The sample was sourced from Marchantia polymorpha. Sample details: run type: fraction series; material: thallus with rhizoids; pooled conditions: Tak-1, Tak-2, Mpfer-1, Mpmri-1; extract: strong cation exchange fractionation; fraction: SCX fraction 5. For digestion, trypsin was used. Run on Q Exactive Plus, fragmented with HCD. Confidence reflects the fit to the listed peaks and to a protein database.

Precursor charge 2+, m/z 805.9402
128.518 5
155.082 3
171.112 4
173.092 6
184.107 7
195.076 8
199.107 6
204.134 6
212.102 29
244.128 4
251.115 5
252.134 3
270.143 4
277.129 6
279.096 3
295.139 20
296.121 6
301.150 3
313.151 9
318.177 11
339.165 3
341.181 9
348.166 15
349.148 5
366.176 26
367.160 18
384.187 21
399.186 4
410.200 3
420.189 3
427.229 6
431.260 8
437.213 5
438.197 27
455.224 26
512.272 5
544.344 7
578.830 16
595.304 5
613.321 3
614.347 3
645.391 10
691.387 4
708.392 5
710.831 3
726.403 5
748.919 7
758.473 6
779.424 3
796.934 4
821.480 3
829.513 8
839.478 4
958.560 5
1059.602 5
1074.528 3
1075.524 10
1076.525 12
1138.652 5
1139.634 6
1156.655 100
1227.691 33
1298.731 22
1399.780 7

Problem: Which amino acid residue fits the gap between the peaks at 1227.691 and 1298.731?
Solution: A difference of 71.040 is observed; it matches alanine (A), residue mass 71.037.

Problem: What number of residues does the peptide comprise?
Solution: Its length is 16 residues.

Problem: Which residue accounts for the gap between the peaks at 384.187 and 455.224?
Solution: A residue mass of 71.037, that of alanine (A), matches the observed gap of 71.037.

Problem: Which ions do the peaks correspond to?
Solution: 204.134 [y2], 318.177 [y3], 431.260 [y4], 544.344 [y5], 645.391 [y6], 758.473 [y7], 829.513 [y8], 958.560 [y9], 1059.602 [y10], 1156.655 [y11], 578.830 [y11^2+], 1227.691 [y12], 614.347 [y12^2+], 1298.731 [y13], 1399.780 [y14], 748.919 [y15^2+], 212.102 [b2], 313.151 [b3], 384.187 [b4], 455.224 [b5], 301.150 [y3-NH3], 1138.652 [y11-H2O], 1139.634 [y11-NH3], 691.387 [y14-H2O^2+], 195.076 [b2-NH3], 295.139 [b3-H2O], 296.121 [b3-NH3], 366.176 [b4-H2O], 367.160 [b4-NH3], 437.213 [b5-H2O], 438.197 [b5-NH3], 184.107 [a2], 427.229 [a5], 796.934 [parent-H2O^2+], 155.082 [internal-TA-H2O], 171.112 [internal-PT-CO], 173.092 [internal-TA], 199.107 [internal-PT], 244.128 [internal-TAA], 252.134 [internal-PTA-H2O], 270.143 [internal-PTA], 341.181 [internal-PTAA], 399.186 [internal-APTE], 512.272 [internal-PTEAL], 613.321 [internal-PTEALT]

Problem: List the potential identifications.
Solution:
  NPTAAPTEALTLLNGK (99%)

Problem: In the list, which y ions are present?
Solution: y2, y3, y4, y5, y6, y7, y8, y9, y10, y11, y12, y13, y14 and y15.

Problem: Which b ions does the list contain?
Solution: b2, b3, b4 and b5.

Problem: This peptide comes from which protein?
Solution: Plastid lipid-associated protein/fibrillin conserved domain-containing protein (AXG93_4605s1020, A0A176WNQ1), residues 133 to 148.

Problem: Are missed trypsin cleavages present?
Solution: None present.